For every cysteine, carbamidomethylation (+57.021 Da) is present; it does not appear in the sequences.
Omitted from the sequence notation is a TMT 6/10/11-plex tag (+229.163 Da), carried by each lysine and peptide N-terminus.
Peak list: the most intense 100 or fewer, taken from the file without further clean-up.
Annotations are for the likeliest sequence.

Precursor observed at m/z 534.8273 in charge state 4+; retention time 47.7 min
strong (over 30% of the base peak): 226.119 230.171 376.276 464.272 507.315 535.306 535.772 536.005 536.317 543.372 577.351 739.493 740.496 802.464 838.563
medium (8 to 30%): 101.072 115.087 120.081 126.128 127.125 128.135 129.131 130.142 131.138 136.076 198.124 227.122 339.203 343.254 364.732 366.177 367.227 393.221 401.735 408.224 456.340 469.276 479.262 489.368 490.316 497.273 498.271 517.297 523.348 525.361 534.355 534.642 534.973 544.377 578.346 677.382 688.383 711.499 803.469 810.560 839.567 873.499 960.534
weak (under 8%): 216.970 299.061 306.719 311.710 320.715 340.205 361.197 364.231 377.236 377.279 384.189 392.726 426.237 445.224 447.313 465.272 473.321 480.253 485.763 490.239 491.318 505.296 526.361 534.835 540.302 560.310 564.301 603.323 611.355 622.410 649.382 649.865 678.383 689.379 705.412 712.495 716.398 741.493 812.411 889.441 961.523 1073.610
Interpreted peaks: 101.072 -> Q immonium; 126.128 -> reporter ion; 127.125 -> reporter ion; 128.135 -> reporter ion; 129.131 -> reporter ion; 130.142 -> reporter ion; 131.138 -> reporter ion; 198.124 -> internal-PQ-28; 226.119 -> internal-PQ; 227.122 -> internal-PQ isotope; 230.171 -> tag ion; 339.203 -> internal-PQI; 340.205 -> internal-PQI isotope; 343.254 -> b1; 376.276 -> y1; 377.279 -> y1 isotope; 384.189 -> internal-SAPQ; 392.726 -> y5-18^2+; 393.221 -> y5-17^2+; 401.735 -> y5^2+; 426.237 -> internal-PQIS; 456.340 -> b2; 490.316 -> y2; 491.318 -> y2 isotope; 497.273 -> internal-PQISA; 498.271 -> internal-PQISA isotope; 525.361 -> b3-18; 526.361 -> b3-18 isotope; 543.372 -> b3; 544.377 -> b3 isotope; 577.351 -> y3; 622.410 -> b4-18; 649.865 -> y10^2+; 688.383 -> y4-17; 705.412 -> y4; 711.499 -> a5; 739.493 -> b5; 740.496 -> b5 isotope; 741.493 -> b5 2nd isotope; 802.464 -> y5; 803.469 -> y5 isotope; 838.563 -> b6; 839.567 -> b6 isotope; 873.499 -> y6; 960.534 -> y7; 1073.610 -> y8
Potential peptides:
1. LLSPVVPQISAPQSNK 99%
Theoretical neutral mass: 2135.2720 Da | Precursor error: +3.8 ppm | Intensity explained: 58% | Bond coverage: 13 of 15 | Species: Rattus norvegicus | Measured neutral mass: 2135.280 Da | Order taken from the database: P4-V5, P7-Q8

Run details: The biological source of the sample is Rattus norvegicus. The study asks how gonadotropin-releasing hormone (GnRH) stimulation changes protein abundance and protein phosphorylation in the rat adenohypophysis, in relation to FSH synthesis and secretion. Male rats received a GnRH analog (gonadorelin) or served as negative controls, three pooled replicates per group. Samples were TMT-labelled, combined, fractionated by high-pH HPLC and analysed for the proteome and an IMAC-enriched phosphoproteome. Experimental condition: material: adenohypophysis; multiplexed conditions: negative control and GnRH (gonadorelin) treated. The peptides come from proteins digested with trypsin. Fragmentation by HCD; spectra measured on Q Exactive HF.